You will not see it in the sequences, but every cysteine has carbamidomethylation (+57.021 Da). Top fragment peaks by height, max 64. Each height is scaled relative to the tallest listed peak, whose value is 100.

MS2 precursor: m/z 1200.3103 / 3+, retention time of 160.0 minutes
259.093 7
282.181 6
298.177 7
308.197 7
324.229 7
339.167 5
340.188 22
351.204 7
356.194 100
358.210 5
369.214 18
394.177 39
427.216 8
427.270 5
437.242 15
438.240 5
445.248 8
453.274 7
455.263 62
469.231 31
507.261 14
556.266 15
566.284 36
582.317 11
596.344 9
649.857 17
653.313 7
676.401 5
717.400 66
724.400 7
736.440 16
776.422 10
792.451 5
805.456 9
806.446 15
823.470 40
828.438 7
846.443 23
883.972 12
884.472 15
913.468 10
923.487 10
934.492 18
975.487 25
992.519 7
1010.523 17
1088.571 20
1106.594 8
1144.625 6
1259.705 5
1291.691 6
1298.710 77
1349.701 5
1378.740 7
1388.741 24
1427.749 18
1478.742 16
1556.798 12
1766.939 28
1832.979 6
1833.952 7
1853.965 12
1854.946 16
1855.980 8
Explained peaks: 394.177 [y_3 +CSK]; 507.261 [y_4 +L]; 717.400 [y_6 +PL]; 846.443 [y_7 +E]; 975.487 [y_8 +E]; 1088.571 [y_9 +L]; 1298.710 [y_11 +PL]; 649.857 [y_11²⁺]; 1427.749 [y_12 +E]; 1556.798 [y_13 +E]; 1766.939 [y_15 +PL]; 883.972 [y_15²⁺]; 1853.965 [y_16 +S]; 356.194 [b_3 +NIQ]; 455.263 [b_4 +V]; 736.440 [b_7 +PLA]; 823.470 [b_8 +S]; 1259.705 [b_12]; 1388.741 [b_13 +E]; 1832.979 [b_17]; 828.438 [y_7-H2O]; 339.167 [b_3-NH3]; 438.240 [b_4-NH3]; 805.456 [b_8-H2O]; 806.446 [b_8-NH3]; 427.270 [a_4]; 259.093 [internal EE]; 282.181 [internal PLA]; 298.177 [internal SPL]; 308.197 [internal PPI]; 324.229 [internal PLL]; 340.188 [internal PIE]; 369.214 [internal PLAS]; 437.242 [internal PPIE]; 445.248 [internal PLFS]; 453.274 [internal EPLL]; 469.231 [internal PIEE]; 566.284 [internal PPIEE]; 582.317 [internal PLLEE]; 884.472 [y_15²⁺ iso1]
Top hit: NIQVPLASPPIEEPLFSPLEEPLLEEPLLCSK
Reliability: 0.99
Competing matches: nothing close
Chemical formula: C165H264N36O51S
Monoisotopic mass: 3597.8892 Da
Matched intensity: 80%
Observed mass: 3597.909 Da
Termini: one end was not made by the enzyme

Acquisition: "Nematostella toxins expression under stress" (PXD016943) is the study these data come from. The material is from Nematostella vectensis. Recorded for this sample: material: whole polyps (3 females pooled); strain: North Carolina population; treatment: control (20 °C, normal conditions). The protease here was trypsin. Recorded with HCD fragmentation (instrument: Q Exactive).